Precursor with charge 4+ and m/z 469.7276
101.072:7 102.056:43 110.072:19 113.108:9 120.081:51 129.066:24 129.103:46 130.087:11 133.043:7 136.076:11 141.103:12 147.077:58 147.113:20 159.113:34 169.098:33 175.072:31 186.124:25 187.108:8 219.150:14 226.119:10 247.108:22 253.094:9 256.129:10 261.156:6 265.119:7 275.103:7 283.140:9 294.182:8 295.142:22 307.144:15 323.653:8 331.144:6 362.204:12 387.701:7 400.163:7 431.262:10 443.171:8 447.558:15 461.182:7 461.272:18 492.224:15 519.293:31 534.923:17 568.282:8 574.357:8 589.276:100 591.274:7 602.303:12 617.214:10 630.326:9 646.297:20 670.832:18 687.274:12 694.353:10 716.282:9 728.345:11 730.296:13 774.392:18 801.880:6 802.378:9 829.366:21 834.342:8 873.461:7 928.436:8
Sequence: SSVFDHGC(+57.02)IVK(+57.02)PGQC(+57.02)K
Conf.: 0.75
Assignments:
101.072  Q immonium
110.072  H immonium
120.081  F immonium
129.103  y1-18
130.087  y1-17
133.043  C(cam) immonium
147.077  a2
147.113  y1
159.113  int(SV-28)
169.098  int(SV-18)
175.072  b2
187.108  int(SV)
253.094  int(DH)
256.129  b3-18
283.140  int(PGQ)
295.142  y5^2+
307.144  y2
331.144  int(GC(+57.02)I)
387.701  y6^2+
400.163  int(FDH)
443.171  int(PGQC(+57.02))
447.558  y11^3+
492.224  y4
534.923  y13^3+
589.276  y5
602.303  y10^2+
670.832  y11^2+
728.345  y12^2+
774.392  y6
801.880  y13^2+
802.378  y13^2+ isotope
873.461  y7

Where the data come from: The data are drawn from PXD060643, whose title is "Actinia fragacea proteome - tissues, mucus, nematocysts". Organism: Actinia fragacea. Sample details: extract: SDT buffer protein extract, trypsin digest. Proteolysis: trypsin. MS2 spectra: HCD, acquired on Q Exactive HF.